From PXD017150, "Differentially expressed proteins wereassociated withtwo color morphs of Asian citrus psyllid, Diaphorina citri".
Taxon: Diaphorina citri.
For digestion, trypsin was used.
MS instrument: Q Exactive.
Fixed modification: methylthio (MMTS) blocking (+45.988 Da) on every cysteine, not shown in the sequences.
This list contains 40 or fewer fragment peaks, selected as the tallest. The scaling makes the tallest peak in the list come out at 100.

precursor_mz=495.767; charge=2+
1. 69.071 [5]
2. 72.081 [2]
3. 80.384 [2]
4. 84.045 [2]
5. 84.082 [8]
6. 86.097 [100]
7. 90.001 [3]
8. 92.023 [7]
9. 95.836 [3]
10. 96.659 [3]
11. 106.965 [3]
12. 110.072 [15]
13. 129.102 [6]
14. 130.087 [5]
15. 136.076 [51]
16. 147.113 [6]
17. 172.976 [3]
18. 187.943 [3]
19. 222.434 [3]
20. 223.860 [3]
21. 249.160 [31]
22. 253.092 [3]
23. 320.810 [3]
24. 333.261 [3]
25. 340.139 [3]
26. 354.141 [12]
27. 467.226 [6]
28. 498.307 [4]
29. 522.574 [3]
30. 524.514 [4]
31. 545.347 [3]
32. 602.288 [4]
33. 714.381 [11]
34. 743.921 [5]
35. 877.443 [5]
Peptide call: IYTDHITK, probability 98%
Modified residues: none
Bonds covered: 4 of 7
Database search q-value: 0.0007
Order not fixed by the main ion series: T3-D4, H5-T7
Ion assignments: immonium K-NH3 84.08, immonium L/I 86.10, immonium H 110.07, y1-H2O 129.10, y1-NH3 130.09, immonium Y 136.08, y1 147.11, a2 249.16, internal DH 253.09, internal TDH 354.14, internal TDHI 467.23, y4 498.31, y6 714.38, y7 877.44